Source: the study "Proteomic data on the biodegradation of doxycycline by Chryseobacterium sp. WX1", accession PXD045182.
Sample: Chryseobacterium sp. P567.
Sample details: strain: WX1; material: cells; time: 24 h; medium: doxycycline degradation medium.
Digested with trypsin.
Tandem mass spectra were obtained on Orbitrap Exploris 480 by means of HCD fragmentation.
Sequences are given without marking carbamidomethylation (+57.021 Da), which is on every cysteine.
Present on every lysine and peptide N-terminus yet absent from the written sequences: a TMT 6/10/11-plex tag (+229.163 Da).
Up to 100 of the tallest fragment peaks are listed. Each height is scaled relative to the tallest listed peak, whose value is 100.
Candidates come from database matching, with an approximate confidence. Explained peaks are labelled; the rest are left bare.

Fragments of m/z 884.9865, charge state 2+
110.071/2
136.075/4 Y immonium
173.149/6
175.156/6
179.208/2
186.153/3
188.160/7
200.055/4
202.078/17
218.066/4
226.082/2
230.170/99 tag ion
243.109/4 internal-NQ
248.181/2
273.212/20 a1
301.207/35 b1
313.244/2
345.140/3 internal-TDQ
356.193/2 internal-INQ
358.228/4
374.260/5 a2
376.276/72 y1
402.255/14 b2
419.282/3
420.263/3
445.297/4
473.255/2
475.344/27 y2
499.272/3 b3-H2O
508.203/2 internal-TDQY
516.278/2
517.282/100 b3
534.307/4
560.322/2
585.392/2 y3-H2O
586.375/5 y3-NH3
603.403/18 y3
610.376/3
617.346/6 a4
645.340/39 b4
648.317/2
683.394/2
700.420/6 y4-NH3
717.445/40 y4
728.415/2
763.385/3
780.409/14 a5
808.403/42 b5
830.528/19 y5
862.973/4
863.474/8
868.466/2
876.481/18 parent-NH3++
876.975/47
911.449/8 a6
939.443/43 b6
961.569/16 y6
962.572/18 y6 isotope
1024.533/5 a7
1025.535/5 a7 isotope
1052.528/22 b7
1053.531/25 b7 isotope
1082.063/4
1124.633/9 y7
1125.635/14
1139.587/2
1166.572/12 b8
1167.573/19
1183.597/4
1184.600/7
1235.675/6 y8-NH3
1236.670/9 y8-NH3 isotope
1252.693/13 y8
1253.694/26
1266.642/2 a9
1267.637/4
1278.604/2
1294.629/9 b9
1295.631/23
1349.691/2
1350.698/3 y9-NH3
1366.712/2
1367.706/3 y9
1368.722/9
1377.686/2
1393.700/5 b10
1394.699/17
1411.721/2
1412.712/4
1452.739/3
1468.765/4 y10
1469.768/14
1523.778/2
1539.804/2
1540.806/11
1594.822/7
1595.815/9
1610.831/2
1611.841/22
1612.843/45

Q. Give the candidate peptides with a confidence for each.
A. {"ATDQYMINQVK": 0.99}

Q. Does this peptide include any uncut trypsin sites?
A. No, none.

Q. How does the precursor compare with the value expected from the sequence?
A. That is an error of -0.6 ppm, since the calculated m/z is 884.9870.